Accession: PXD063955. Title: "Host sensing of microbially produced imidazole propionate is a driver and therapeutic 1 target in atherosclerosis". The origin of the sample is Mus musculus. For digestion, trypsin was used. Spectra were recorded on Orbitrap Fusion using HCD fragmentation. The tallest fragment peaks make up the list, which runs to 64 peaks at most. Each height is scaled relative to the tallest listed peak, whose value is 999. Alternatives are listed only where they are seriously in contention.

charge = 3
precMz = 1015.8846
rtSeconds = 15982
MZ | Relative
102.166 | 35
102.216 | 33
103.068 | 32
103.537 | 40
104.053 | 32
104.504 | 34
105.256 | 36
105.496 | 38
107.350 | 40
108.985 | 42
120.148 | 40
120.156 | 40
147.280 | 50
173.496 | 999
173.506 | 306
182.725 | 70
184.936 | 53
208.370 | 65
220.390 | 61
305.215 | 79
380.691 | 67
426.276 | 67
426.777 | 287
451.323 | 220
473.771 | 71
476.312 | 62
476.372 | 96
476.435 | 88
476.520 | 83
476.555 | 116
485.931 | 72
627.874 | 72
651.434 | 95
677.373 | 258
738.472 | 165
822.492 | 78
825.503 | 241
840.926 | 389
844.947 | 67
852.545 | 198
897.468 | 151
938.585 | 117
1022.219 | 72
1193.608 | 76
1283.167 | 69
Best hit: (tmtpro)-K(tmtpro)DPTGMDPDDIWQLSSSLK(tmtpro) 99%
Formula: C116[13C]21H220N26[15N]6O42S; Calculated monoisotopic mass: 3044.6310 Da; Precursor error: +0.3 ppm; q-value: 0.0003; Source protein: Signal peptidase complex subunit 2 (Spcs2, Q9CYN2); Measured neutral mass: 3044.632 Da; Order not fixed by the main ion series: K1-D2, P3-D7, P8-D10, W12-Q13, S17-L18
Ion assignments: 104.053 immonium M | 305.215 whole tag | 426.777 b2^2+ | 451.323 y1 | 651.434 y3 | 677.373 b7^2+ | 738.472 y4 | 825.503 y5 | 840.926 b10^2+ | 852.545 b2 | 897.468 b11^2+ | 938.585 y6